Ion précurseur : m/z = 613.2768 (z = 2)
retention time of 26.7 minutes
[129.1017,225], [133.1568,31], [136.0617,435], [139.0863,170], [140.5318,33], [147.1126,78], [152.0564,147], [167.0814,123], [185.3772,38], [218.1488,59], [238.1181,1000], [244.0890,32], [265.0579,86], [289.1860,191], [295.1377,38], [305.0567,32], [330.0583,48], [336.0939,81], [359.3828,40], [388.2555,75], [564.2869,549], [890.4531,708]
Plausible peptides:
- S[+79.9663]PAGGESATVAAK: 99%
Chemical formula: C47H81N14O22P
Theoretical neutral mass: 1224.5387 Da
Explained intensity: 76%
Bond coverage: 6 of 12
Protein: N-alpha-acetyltransferase 30 (NAA30, Q147X3)
Protein's organism: Homo sapiens
Order taken from the database: S1-P2, G4-T9
Peak assignments: 147.11 y1 | 218.15 y2 | 289.19 y3 | 388.26 y4 | 890.45 y10 | 265.06 b2 | 336.09 b3 | 129.10 y1-H2O | 167.08 b2-H3PO4 | 238.12 b3-H3PO4 | 295.14 b4-H3PO4 | 564.29 parent-H3PO4 2+

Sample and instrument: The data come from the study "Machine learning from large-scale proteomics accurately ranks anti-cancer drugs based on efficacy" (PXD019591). The biological source of the sample is Homo sapiens. Experimental condition: material: cancer cell line. The proteins were cleaved with trypsin. Tandem mass spectra were obtained on Q Exactive Plus.